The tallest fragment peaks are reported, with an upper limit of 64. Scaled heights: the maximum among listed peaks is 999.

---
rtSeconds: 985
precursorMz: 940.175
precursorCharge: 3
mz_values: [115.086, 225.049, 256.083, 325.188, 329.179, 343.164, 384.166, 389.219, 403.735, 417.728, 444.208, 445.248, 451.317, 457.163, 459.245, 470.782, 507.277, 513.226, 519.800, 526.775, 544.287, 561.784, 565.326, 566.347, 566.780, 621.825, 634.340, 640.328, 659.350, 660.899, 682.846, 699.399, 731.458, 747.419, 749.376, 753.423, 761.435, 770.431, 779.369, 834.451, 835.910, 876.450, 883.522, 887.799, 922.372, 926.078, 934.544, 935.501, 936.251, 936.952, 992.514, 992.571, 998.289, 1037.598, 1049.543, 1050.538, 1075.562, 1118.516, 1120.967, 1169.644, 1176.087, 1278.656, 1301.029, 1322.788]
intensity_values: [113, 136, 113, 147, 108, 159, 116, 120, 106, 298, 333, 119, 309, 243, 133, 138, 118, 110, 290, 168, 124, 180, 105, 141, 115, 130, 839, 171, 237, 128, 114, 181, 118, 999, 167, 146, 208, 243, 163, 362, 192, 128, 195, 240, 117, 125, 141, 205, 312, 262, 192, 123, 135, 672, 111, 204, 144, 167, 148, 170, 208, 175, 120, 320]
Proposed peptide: [TMTpro]-EEALSTGGLDLIFMPGLGFDK[TMTpro] (99%)
Theoretical neutral mass: 2817.5120 Da
Intensity explained: 37%
Organism: Homo sapiens
Observed mass: 2817.503 Da
Labelled peaks: 325.188 = int. PGLG | 329.179 = int. TGGL | 451.317 = y1 | 470.782 = y6(2+) | 566.347 = y2 | 634.340 = b3 | 747.419 = b4 | 753.423 = y4-17 | 770.431 = y4 | 834.451 = b5 | 883.522 = y5 | 935.501 = b6 | 992.514 = b7 | 1037.598 = y7 | 1049.543 = b8

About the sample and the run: The biological material was derived from Homo sapiens. Proteins were digested with trypsin. Mass spectrometer: Orbitrap Astral. Fragmentation method: HCD.